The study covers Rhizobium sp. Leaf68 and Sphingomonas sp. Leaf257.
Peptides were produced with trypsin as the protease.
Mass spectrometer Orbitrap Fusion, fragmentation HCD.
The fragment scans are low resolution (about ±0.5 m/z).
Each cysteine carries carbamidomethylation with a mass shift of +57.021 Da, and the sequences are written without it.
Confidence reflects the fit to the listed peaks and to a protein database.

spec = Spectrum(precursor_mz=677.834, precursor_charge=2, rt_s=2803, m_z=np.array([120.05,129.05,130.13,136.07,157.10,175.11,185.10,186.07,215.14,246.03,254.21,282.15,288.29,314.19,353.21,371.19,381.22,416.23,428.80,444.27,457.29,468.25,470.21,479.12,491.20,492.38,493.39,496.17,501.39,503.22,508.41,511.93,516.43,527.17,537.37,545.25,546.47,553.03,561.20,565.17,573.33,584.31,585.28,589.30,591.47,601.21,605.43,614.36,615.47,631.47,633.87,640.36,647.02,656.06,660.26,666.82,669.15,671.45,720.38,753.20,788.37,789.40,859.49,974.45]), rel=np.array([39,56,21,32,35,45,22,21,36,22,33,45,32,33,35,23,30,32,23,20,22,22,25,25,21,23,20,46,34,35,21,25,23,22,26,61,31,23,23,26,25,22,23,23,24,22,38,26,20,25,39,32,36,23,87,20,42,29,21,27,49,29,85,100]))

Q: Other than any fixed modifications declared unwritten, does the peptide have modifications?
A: Yep: cyclisation to pyroglutamate on the N-terminus.

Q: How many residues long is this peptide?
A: 12 residues long.

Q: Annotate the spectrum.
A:
* 175.11 = y1 +R
* 288.29 = y2 +L
* 416.23 = y3 +Q
* 545.25 = y4 +E
* 660.26 = y5 +D
* 788.37 = y6 +Q
* 859.49 = y7 +A
* 974.45 = y8 +D
* 537.37 = y9^2 +V
* 282.15 = b3 +[-17.0265]-QAV
* 381.22 = b4 +V
* 496.17 = b5 +D
* 157.10 = y1-H2O
* 479.12 = b5-NH3
* 254.21 = a3
* 353.21 = a4
* 468.25 = a5
* 669.15 = precursor-H2O^2
* 789.40 = y6+i

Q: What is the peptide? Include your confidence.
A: {"[-17.0265]-QAVVDAQDEQLR": 0.99}

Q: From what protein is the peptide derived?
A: TonB-dependent receptor (N4G62_03900, A0ABU5LMK8, Sphingomonas sanguinis), residues 58 to 69.

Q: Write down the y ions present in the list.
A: y1, y2, y3, y4, y5, y6, y7, y8 and y9.

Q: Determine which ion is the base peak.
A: m/z 974.45 is due to y8, that is, the last 8 residues (DAQDEQLR), charge 1+.

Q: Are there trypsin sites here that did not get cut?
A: None.